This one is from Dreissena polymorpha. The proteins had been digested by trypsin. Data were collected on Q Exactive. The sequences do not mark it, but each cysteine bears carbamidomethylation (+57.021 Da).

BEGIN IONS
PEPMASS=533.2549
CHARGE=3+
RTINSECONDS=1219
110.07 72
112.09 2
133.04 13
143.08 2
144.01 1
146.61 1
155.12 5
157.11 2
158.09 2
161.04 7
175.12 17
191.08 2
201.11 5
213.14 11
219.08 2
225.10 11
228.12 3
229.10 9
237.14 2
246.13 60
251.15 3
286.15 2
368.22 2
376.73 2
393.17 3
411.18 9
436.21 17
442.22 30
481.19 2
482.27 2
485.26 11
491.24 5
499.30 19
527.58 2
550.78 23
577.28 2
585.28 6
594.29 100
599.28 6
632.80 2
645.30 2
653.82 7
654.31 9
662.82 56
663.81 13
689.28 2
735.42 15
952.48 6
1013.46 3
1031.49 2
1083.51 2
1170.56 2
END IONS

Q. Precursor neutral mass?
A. 1596.743 Da, i.e. (m/z − 1.00728) × 3.

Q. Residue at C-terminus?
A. Arginine, written R.

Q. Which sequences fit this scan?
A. CLHSMGCPRPVQR (0.99)

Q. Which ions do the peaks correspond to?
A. immonium H = 110.07, immonium R-NH3 = 112.09, a1 = 133.04, y1-H2O = 157.11, y1-NH3 = 158.09, y1 = 175.12, int SM-CO = 191.08, int SM = 219.08, int HS = 225.10, a2 = 246.13, int LH = 251.15, y2-NH3 = 286.15, y6-NH3++ = 368.22, y6++ = 376.73, b3-H2O = 393.17, b3 = 411.18, y11+++ = 442.22, y4-NH3 = 482.27, y8++ = 485.26, y4 = 499.30, p-NH3+++ = 527.58, y9++ = 550.78, y10-H2O++ = 585.28, y10++ = 594.29, y11-H2O++ = 653.82, y11-NH3++ = 654.31, y11++ = 662.82, y6-NH3 = 735.42, y8-NH3 = 952.48, y9-NH3 = 1083.51, y10-NH3 = 1170.56